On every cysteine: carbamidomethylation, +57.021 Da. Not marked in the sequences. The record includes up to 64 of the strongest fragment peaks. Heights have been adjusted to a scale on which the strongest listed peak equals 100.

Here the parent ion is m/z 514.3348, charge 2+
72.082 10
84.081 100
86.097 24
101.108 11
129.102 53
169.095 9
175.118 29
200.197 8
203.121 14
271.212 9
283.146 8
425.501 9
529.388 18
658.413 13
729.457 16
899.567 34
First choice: KGIAEILKR
Match probability: 0.99
Alternatives: none in contention
PTMs: none
Theoretical neutral mass: 1026.6550 Da
Mass error: +0.1 ppm
Bond coverage: 5 of 8
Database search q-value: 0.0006
Taxon: Streptococcus pneumoniae
Residues the ladder does not order: G2-I3, I6-K8
Assignments:
72.082 10 n/a
84.081 100 imm. K-NH3
86.097 24 imm. L/I
101.108 11 a1
129.102 53 n/a
169.095 9 b2-NH3
175.118 29 y1
200.197 8 n/a
203.121 14 n/a
271.212 9 a3
283.146 8 n/a
425.501 9 n/a
529.388 18 y4
658.413 13 y5
729.457 16 y6
899.567 34 y8

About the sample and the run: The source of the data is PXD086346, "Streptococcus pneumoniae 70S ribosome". Organism of origin: Streptococcus pneumoniae TIGR4. Sample details: strain: TIGR4; material: purified 70S ribosome; genotype: wild type; extract: in-gel trypsin digest, three gel slices. The digest was prepared with trypsin. Instrument: Q Exactive HF.